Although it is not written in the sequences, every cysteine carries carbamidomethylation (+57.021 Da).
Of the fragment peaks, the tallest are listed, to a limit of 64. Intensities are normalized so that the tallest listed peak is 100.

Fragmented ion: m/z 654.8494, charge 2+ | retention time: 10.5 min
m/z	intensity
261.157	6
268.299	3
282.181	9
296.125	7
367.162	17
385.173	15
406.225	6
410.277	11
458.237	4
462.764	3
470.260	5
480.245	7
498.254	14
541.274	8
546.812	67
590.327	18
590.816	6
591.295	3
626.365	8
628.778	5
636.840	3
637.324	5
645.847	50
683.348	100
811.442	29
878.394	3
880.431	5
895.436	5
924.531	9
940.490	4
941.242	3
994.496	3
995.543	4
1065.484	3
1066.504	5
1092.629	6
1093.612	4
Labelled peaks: 458.237 (y4); 683.348 (y6); 811.442 (y7); 406.225 (y7++); 924.531 (y8); 462.764 (y8++); 1092.629 (y10); 546.812 (y10++); 590.327 (y11++); 385.173 (b4); 498.254 (b5); 296.125 (b3-H2O); 367.162 (b4-H2O); 480.245 (b5-H2O); 470.260 (a5); 645.847 (precursor-H2O++); 282.181 (int PAL); 410.277 (int PALK)
Sequence: ESPALKPQPEGR 0.99
Chemical formula: C56H93N17O19; Monoisotopic mass: 1307.6834 Da; Precursor mass error: +0.7 ppm; Matched intensity: 82%; Cleavages seen: 6 of 11; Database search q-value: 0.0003; Protein match: Conserved domain protein (MXAN_5724, Q1D0G1); Protein positions: 38-49; Taxon: Myxococcus xanthus; Order not fixed by the main ion series: P3-A4, P7-Q8, P9-R12

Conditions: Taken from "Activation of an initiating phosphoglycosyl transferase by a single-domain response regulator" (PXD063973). The sample material stems from Myxococcus xanthus DK 1622. For digestion, trypsin was used. How were the spectra acquired? On Orbitrap Exploris 480, using HCD.